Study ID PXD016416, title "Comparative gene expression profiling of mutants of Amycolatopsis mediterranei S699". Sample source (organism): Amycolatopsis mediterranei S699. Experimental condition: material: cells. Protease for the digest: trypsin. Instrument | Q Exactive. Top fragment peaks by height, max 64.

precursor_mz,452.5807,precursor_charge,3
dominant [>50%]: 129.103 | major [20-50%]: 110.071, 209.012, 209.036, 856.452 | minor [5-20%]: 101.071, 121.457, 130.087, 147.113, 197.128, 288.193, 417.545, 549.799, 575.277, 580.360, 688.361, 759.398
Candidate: KENKPALDNAQK 0.99
Intensity explained: 61%; Cleavages seen: 6 of 11; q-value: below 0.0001; Taxon: Amycolatopsis mediterranei
Peak identities: 101.071: Imm-Q, 129.103: y1-H2O, 130.087: y1-NH3, 147.113: y1, 549.799: y10^2+, 575.277: y5, 688.361: y6, 759.398: y7, 856.452: y8